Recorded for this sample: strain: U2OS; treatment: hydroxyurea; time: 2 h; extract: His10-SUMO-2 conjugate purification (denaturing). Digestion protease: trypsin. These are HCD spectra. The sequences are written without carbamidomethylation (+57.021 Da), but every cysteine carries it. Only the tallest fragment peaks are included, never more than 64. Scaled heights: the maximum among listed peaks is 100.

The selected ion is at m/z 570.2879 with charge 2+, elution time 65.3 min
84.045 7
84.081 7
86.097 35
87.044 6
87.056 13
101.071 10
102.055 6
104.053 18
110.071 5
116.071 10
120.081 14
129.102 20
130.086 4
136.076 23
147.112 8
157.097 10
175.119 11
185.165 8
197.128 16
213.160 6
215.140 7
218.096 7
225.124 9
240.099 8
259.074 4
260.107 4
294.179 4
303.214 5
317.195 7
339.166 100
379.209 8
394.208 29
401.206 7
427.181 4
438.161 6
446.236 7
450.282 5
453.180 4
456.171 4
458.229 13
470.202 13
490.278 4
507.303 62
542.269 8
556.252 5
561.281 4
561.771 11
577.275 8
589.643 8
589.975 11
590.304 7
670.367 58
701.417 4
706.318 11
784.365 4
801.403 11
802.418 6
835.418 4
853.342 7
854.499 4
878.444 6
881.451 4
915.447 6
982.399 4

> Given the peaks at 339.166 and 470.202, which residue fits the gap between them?
A difference of 131.036 is observed; it matches methionine (M), residue mass 131.040.

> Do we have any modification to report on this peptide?
Yes, specifically cyclisation to pyroglutamate on the N-terminus.

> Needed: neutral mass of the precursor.
From (m/z − 1.00728) × 2 we get 1138.561 Da.

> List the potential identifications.
[-17.0265]-QLNMYGFRK
Estimated confidence: very high, 99%

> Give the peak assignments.
mz,ion
147.112,y1
303.214,y2
450.282,y3
507.303,y4
670.367,y5
801.403,y6
401.206,y6++
915.447,y7
458.229,y7++
225.124,b2
339.166,b3
470.202,b4
129.102,y1-H2O
130.086,y1-NH3
490.278,y4-NH3
453.180,b4-NH3
84.045,a1
197.128,a2
561.281,p-H2O++
561.771,p-NH3++
84.081,immonium K-NH3
86.097,immonium L/I
87.056,immonium N
101.071,immonium Q
104.053,immonium M
120.081,immonium F
136.076,immonium Y

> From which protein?
Heat shock factor protein 1 (HSF1, Q00613), residues 72 to 80; number of other genes with the same peptide: 2.

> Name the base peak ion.
The peak at m/z 339.166 belongs to b3, i.e. the first 3 residues (QLN), charge 1+.

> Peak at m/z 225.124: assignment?
Peak at m/z 225.124, assigned b2: the first 2 residues (QL), charge 1+.